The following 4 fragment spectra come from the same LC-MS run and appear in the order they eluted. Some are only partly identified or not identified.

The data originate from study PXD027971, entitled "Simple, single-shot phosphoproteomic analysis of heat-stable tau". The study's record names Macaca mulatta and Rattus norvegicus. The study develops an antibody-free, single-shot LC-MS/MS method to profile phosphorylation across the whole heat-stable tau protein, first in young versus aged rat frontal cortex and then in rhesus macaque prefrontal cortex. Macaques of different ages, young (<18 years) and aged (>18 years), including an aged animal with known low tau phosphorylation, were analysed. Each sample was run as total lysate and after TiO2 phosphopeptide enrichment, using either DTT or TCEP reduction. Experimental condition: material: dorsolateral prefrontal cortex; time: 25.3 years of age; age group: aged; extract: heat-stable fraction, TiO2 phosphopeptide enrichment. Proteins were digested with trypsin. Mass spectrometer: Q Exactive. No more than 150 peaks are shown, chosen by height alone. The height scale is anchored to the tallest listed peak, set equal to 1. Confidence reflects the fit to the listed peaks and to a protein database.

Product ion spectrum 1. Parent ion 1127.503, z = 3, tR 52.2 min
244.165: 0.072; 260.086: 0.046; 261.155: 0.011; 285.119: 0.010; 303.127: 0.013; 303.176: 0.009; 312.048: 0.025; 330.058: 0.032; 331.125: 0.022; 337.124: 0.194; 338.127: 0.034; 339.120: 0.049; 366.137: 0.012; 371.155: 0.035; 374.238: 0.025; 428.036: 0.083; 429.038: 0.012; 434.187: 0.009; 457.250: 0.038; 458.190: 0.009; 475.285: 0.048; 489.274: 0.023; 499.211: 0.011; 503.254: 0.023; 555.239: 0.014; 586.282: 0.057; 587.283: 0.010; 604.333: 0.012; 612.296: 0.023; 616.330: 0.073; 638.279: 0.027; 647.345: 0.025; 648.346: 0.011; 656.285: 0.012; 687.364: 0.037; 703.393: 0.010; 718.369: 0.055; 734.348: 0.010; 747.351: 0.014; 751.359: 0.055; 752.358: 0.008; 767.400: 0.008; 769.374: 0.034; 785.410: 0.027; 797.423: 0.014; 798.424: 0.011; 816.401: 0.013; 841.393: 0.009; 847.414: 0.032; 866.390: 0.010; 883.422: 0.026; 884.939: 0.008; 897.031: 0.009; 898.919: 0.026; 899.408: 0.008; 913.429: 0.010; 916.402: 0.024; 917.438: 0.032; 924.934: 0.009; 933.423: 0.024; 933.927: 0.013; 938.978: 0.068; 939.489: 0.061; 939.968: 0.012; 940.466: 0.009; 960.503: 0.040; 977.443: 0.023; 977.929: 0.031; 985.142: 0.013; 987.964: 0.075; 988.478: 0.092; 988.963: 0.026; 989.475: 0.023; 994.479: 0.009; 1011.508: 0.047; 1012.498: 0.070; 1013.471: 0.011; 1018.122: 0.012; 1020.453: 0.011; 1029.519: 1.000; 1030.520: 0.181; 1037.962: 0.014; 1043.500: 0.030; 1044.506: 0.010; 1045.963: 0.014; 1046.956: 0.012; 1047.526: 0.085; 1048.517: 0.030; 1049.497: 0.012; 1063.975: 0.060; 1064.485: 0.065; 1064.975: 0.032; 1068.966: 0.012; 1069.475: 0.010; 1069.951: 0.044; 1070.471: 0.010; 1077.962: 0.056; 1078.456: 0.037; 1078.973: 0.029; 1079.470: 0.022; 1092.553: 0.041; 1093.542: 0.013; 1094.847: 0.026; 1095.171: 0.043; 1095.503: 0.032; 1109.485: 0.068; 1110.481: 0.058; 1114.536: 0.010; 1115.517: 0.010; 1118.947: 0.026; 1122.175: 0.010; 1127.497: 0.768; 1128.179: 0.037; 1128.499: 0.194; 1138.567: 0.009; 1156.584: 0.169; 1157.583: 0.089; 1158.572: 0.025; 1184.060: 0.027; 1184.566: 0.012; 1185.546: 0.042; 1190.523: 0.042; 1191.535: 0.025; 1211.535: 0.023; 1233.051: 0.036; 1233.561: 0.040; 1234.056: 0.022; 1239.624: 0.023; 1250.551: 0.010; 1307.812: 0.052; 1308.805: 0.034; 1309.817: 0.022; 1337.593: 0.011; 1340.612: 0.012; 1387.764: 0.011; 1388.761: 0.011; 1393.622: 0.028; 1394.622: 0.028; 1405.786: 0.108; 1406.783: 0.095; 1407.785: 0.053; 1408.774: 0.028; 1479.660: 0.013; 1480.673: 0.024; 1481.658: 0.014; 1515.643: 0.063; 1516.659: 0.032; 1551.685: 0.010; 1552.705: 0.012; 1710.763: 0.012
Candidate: SDGAPASDSKPGSSEAAPSSKET(ph)PAATEAPSSTPK - 85% / something unlisted - 15%
Matched intensity: 32%
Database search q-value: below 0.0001
Explained peaks: 244.165 (y2) | 260.086 (b3) | 303.127 (a4) | 331.125 (b4) | 371.155 (internal-PASD) | 499.211 (b6) | 586.282 (internal-PASDSK) | 587.283 (internal-PASDSK isotope) | 616.330 (y6) | 687.364 (y7) | 816.401 (y8) | 841.393 (y16 2+) | 916.402 (b10) | 917.438 (y9) | 933.423 (y18 2+) | 933.927 (y18 2+ isotope) | 988.478 (y10) | 989.475 (y10 isotope) | 1063.975 (b23-H3PO4 2+) | 1064.485 (b23-H3PO4 2+ isotope) | 1068.966 (y21 2+) | 1069.475 (y21 2+ isotope) | 1070.471 (b12) | 1094.847 (p-H3PO4 3+) | 1127.497 (p 3+) | 1138.567 (y12-H2O) | 1156.584 (y12) | 1157.583 (y12 isotope) | 1184.060 (y25-H3PO4 2+) | 1184.566 (y25-H3PO4 2+ isotope) | 1233.051 (y25 2+) | 1233.561 (y25 2+ isotope) | 1234.056 (y25 2+ 2nd isotope) | 1239.624 (y13-H3PO4) | 1337.593 (y13) | 1340.612 (y27 2+) | 1515.643 (b17) | 1516.659 (b17 isotope) | 1552.705 (y32-NH3 2+)

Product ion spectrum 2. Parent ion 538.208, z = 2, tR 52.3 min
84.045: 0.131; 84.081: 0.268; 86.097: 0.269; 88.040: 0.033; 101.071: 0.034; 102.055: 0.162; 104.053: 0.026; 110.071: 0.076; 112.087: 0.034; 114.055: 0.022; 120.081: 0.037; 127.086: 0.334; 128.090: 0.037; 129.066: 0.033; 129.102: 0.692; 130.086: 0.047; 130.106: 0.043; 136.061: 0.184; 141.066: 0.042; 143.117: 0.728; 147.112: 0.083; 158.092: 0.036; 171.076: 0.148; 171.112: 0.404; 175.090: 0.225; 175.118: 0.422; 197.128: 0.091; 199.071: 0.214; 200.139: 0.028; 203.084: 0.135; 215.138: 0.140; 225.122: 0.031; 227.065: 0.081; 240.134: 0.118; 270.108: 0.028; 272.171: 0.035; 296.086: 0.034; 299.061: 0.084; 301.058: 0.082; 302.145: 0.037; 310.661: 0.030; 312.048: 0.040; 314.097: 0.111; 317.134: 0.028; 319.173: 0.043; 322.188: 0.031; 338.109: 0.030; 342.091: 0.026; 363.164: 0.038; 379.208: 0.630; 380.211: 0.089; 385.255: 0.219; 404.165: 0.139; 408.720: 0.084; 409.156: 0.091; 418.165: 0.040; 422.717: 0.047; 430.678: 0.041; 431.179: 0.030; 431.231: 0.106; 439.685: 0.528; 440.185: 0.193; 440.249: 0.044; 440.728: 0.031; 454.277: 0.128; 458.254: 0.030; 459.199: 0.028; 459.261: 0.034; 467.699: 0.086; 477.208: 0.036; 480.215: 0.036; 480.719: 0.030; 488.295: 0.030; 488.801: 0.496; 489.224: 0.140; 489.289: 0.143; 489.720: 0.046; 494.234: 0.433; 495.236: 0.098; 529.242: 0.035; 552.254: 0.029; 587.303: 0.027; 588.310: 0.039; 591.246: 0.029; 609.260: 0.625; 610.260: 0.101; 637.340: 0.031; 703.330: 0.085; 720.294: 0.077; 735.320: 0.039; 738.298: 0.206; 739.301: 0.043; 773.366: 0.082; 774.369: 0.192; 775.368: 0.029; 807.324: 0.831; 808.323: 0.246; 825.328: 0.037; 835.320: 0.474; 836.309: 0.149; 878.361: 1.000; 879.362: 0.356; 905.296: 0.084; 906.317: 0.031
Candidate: VAS(ph)EDDGFR - 99%
Matched intensity: 53%
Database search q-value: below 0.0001
Explained peaks: 84.045 (imm(E-H2O)) | 88.040 (imm(D)) | 102.055 (imm(E)) | 112.087 (imm(R-NH3)) | 120.081 (imm(F)) | 143.117 (a2) | 158.092 (y1-NH3) | 171.112 (b2) | 175.118 (y1) | 240.134 (b3-H3PO4) | 322.188 (y2) | 338.109 (b3) | 379.208 (y3) | 380.211 (y3 isotope) | 404.165 (y7-H3PO4 2+) | 439.685 (y8-H3PO4 2+) | 440.185 (y8-H3PO4 2+ isotope) | 477.208 (y4-NH3) | 494.234 (y4) | 495.236 (y4 isotope) | 591.246 (y5-H2O) | 609.260 (y5) | 610.260 (y5 isotope) | 720.294 (y6-H2O) | 738.298 (y6) | 739.301 (y6 isotope) | 807.324 (y7-H3PO4) | 808.323 (y7-H3PO4 isotope) | 878.361 (y8-H3PO4) | 879.362 (y8-H3PO4 isotope) | 905.296 (y7)

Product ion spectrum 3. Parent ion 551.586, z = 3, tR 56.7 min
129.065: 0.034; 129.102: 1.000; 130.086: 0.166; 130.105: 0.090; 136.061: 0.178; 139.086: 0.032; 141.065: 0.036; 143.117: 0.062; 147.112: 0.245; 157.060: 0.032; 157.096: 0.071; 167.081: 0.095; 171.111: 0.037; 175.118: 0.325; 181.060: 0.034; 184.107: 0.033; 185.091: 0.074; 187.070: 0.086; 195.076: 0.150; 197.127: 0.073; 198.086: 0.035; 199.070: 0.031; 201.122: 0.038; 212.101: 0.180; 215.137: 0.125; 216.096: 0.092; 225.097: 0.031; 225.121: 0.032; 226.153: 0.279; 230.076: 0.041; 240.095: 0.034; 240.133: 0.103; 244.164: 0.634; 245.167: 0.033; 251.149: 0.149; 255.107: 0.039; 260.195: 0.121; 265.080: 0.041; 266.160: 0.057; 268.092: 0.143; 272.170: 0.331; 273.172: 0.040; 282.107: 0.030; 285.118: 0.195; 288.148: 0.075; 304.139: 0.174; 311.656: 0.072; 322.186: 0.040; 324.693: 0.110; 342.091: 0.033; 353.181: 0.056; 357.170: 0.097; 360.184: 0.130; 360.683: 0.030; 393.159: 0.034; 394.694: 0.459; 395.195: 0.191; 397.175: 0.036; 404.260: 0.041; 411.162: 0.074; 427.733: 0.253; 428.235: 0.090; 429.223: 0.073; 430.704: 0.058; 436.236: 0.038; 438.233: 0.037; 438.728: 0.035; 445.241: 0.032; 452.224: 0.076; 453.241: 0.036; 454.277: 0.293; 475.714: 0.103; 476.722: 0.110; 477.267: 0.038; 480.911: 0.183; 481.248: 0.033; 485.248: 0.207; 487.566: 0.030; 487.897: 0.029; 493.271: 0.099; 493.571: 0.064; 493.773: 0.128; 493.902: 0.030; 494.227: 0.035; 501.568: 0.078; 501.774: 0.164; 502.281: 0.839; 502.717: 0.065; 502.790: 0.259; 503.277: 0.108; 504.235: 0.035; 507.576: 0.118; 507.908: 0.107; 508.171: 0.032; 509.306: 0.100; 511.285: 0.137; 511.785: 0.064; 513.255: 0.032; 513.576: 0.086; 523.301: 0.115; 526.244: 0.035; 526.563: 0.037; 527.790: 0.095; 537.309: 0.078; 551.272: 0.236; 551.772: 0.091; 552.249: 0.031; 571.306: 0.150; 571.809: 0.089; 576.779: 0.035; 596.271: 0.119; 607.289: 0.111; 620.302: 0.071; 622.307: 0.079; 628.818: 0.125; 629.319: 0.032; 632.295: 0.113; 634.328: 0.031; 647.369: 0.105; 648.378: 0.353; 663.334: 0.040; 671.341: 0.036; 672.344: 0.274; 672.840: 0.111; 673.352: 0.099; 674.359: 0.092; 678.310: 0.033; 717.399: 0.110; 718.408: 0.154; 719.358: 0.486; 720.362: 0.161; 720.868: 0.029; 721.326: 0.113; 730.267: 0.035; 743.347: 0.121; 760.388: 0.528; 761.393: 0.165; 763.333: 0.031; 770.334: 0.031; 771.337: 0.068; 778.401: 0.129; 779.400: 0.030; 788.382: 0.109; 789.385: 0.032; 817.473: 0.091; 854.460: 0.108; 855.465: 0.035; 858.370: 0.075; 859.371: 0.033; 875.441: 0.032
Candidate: NPSDSTVHS(ph)PFTKR - 99%
Matched intensity: 18%
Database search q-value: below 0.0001
Explained peaks: 175.118 (y1) | 184.107 (a2) | 195.076 (b2-NH3) | 212.101 (b2) | 282.107 (b3-NH3) | 324.693 (y5 2+) | 404.260 (y3) | 427.733 (y7-H3PO4 2+) | 428.235 (y7-H3PO4 2+ isotope) | 476.722 (y7 2+) | 477.267 (y8-H3PO4 2+) | 502.717 (b10-H3PO4 2+) | 527.790 (y9-H3PO4 2+) | 571.306 (y10-H3PO4 2+) | 571.809 (y10-H3PO4 2+ isotope) | 576.779 (y9 2+) | 620.302 (y10 2+) | 628.818 (y11-H3PO4 2+) | 629.319 (y11-H3PO4 2+ isotope) | 648.378 (y5) | 672.344 (y12-H3PO4 2+) | 672.840 (y12-H3PO4 2+ isotope) | 717.399 (y6-H3PO4) | 721.326 (y12 2+) | 854.460 (y7-H3PO4) | 855.465 (y7-H3PO4 isotope)

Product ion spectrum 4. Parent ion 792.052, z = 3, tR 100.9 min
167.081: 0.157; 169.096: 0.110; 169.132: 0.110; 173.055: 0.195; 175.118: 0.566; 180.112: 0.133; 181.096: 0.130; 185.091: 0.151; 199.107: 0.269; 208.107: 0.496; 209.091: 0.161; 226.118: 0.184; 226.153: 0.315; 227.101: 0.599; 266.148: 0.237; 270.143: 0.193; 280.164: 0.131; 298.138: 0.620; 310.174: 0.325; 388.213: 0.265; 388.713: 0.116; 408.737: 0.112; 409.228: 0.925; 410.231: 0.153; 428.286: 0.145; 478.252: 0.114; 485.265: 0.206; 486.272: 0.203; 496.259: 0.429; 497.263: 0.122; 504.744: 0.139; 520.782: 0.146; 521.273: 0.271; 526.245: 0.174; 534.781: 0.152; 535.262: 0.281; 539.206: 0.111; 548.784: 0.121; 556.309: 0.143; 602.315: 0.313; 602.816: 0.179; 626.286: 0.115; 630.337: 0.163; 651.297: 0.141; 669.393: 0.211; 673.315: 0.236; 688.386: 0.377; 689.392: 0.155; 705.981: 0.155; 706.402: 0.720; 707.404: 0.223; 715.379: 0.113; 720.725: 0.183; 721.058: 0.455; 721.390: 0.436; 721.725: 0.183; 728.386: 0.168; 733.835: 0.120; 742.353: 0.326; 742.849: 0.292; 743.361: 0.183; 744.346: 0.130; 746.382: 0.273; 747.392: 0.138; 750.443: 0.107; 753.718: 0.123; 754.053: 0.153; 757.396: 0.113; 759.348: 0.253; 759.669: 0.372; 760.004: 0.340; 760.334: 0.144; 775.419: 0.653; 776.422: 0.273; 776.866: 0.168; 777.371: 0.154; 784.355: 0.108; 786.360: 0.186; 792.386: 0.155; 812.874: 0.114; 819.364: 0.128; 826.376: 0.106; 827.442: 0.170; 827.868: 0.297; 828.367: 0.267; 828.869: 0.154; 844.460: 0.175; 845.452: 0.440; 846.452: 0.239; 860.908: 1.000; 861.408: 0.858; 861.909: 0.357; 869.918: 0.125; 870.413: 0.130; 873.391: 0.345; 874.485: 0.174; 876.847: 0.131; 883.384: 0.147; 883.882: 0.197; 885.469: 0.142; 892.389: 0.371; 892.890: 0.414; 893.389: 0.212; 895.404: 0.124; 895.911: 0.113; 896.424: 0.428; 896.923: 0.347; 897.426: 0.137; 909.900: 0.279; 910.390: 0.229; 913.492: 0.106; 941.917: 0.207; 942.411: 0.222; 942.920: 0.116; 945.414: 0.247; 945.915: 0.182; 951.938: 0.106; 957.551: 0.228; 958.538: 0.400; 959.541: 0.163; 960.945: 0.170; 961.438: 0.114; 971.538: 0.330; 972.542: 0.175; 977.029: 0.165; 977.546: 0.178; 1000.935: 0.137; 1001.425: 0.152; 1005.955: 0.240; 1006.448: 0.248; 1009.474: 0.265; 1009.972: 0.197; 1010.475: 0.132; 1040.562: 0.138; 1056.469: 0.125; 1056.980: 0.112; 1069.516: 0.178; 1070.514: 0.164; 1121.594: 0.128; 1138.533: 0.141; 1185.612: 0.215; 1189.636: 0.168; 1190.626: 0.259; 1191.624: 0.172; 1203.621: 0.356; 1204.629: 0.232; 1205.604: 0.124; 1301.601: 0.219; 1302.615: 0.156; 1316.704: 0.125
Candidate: QPPKSPQVLYS(ph)PVS(ph)PLSPHR - 55% / QPPKSPQVLYS(ph)PVSPLS(ph)PHR - 40%
Too few site-determining ions to place the modification firmly.
Explained peaks for the first candidate: 175.118 (y1) | 208.107 (b2-H2O) | 209.091 (b2-NH3) | 226.118 (b2) | 388.213 (y7-H3PO4 2+) | 388.713 (y7-H3PO4 2+ isotope) | 409.228 (y3) | 410.231 (y3 isotope) | 478.252 (y4-H2O) | 496.259 (y4) | 497.263 (y4 isotope) | 521.273 (b5-NH3) | 535.262 (y9 2+) | 651.297 (y11-H3PO4 2+) | 688.386 (y6-H2O) | 689.392 (y6-H2O isotope) | 706.402 (y6) | 707.404 (y6 isotope) | 746.382 (b7-NH3) | 747.392 (b7-NH3 isotope) | 775.419 (y7-H3PO4) | 776.422 (y7-H3PO4 isotope) | 786.360 (p-NH3 3+) | 844.460 (b8-H2O) | 845.452 (b8-NH3) | 846.452 (b8-NH3 isotope) | 869.918 (y15-H3PO4 2+) | 870.413 (y15-H3PO4 2+ isotope) | 873.391 (y7) | 874.485 (y8-H3PO4) | 883.384 (b15 2+) | 883.882 (b15 2+ isotope) | 957.551 (b9-H2O) | 958.538 (b9-NH3) | 959.541 (b9-NH3 isotope) | 971.538 (y9-H3PO4) | 972.542 (y9-H3PO4 isotope) | 1069.516 (y9) | 1070.514 (y9 isotope) | 1121.594 (b10-NH3) | 1138.533 (y10-H3PO4) | 1301.601 (y11-H3PO4) | 1302.615 (y11-H3PO4 isotope)